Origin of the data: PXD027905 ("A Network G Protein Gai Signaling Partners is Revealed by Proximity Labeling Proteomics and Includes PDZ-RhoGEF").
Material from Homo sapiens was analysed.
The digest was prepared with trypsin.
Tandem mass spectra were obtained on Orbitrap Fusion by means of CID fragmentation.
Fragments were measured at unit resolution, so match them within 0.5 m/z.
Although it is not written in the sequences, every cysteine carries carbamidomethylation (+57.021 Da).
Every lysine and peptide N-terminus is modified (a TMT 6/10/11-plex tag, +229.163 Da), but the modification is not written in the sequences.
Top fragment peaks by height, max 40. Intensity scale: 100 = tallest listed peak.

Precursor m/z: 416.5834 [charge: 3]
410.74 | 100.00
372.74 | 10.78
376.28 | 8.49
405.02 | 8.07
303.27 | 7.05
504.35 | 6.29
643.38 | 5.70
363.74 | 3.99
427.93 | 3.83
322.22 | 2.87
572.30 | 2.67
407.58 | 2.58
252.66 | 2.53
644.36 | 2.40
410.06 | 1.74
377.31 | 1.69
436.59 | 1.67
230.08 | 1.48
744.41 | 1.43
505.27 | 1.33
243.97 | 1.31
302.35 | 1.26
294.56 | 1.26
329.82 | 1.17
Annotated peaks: y1 +K = 376.28, y2 +Q = 504.35, y2++ = 252.66, y3++ +T = 303.27, b4 = 572.30, b5 +A = 643.38, b5++ = 322.22, b6 +T = 744.41, b6++ = 372.74, b6-H2O++ = 363.74, b7-H2O++ = 427.93, p-H2O+++ = 410.74, y1 isotope = 377.31, y2 isotope = 505.27, b5 isotope = 644.36
Match: EAAAATQK (99%)
Molecular formula: C48[13C]8H96N12[15N]2O17 | Mass error: -0.3 ppm | Intensity explained: 89% | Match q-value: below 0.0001 | Protein match: Plectin (PLEC, Q15149) | Neutral mass: 1246.728 Da